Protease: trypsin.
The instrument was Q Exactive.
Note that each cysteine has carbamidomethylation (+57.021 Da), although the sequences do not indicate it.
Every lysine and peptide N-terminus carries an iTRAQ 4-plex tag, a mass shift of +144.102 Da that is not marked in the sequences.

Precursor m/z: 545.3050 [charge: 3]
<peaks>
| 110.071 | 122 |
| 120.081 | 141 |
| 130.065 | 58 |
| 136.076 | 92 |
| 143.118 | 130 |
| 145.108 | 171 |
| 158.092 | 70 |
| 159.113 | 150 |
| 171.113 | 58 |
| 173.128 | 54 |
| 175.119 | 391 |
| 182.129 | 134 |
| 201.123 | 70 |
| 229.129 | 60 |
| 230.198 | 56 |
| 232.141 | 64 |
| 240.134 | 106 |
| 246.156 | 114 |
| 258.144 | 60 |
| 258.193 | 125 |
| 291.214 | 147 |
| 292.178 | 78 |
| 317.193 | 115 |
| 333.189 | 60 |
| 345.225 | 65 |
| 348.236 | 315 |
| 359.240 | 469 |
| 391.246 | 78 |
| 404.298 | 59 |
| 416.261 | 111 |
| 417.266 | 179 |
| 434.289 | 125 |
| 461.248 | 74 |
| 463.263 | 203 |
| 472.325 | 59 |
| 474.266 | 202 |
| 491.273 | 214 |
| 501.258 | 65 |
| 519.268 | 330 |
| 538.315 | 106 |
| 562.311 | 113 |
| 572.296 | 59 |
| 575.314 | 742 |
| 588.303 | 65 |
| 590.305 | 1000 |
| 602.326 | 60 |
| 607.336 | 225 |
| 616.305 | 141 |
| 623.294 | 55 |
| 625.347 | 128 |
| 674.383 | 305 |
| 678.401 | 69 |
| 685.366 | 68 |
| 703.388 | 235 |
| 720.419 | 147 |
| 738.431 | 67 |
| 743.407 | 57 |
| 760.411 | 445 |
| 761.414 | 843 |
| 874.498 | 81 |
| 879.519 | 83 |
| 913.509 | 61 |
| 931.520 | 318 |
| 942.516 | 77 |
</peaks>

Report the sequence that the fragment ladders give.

Given a precursor m/z of 545.3050 and a charge of 3+, the neutral mass equals 1632.893 Da.

y ions: C-terminus first, starting mass water plus a proton (19.018):
y1 175.119: +156.101 = R
y3 359.240: +184.121 = a mass that would fit A + L/I
y4 474.266: +115.026 = D
y5 575.314: +101.048 = T
y6 674.383: +99.069 = V
y7 761.414: +87.031 = S
y8 874.498: +113.084 = L/I
y9 931.520: +57.022 = G
Step from the last y ion to MH+: 702.38 = a gap, left open

Here is the b series, read from the N-terminus and starting from a proton (1.007):
b1 246.156: +245.149 = T with the terminal +144.10
b2 333.189: +87.033 = S
b3 519.268: +186.079 = W
b4 590.305: +71.037 = A
b5 703.388: +113.083 = L/I
b6 760.411: +57.023 = G

What the steps support is TSWALGLSVTD[184.121]R; they leave the rest open. I and L are not distinguished.

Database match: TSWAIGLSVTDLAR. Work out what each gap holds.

184.121 = LA (calculated 184.121)
The peptide's calculated mass is 1632.896 Da.

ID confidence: 99%
Peak assignments:
143.118  internal IG-CO
145.108  whole tag
158.092  y1-NH3
171.113  internal IG
173.128  internal LS-CO
175.119  y1
201.123  internal LS
229.129  y2-NH3
240.134  internal GLS-H2O
246.156  b1
258.144  internal GLS
333.189  b2
359.240  y3
474.266  y4
491.273  a3
501.258  b3-H2O
519.268  b3
562.311  a4
572.296  b4-H2O
575.314  y5
590.305  b4
674.383  y6
703.388  b5
743.407  y7-H2O
760.411  b6
761.414  y7
874.498  y8
913.509  y9-H2O
931.520  y9
942.516  b8-H2O